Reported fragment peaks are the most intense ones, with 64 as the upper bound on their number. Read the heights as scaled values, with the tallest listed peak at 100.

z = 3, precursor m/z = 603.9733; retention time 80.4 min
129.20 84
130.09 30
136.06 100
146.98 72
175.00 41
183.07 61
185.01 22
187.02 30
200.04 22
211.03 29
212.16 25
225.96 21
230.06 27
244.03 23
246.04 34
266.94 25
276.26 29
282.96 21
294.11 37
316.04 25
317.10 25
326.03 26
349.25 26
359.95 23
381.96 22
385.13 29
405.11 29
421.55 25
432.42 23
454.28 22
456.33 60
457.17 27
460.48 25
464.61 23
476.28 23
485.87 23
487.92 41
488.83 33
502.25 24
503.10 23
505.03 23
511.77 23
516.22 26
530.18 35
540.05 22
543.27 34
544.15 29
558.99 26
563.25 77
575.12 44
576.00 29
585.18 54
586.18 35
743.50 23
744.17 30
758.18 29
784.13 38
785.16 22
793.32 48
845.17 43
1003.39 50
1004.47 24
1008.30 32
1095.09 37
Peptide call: SSQGATQM(+15.99)PLYSSPIVK - 99%
Mods: oxidation on M8
Error: +0.1 ppm
Explained intensity: 24%
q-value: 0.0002
Organism: Homo sapiens
Measured neutral mass: 1808.898 Da
Order taken from the database: Q3-G4, A5-M8, P9-L10, Y11-S12, P14-I15
Annotated peaks: 136.06: Imm-Y | 146.98: y1 | 456.33: y4 | 1003.39: y9 | 793.32: y7 | 175.00: b2 | 543.27: y5 | 246.04: y2 | 1004.47: y9 isotope | 502.25: y9^2 | 359.95: b4

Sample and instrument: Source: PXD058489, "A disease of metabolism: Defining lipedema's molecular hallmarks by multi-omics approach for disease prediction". Sample source (organism): Homo sapiens. Conditions of this sample: run type: fraction series; material: subcutaneous adipose tissue; fraction: gel slice 1. Digestion protease: trypsin. Which instrument? Orbitrap Fusion Lumos. Fragments were measured at unit resolution, so match them within 0.5 m/z.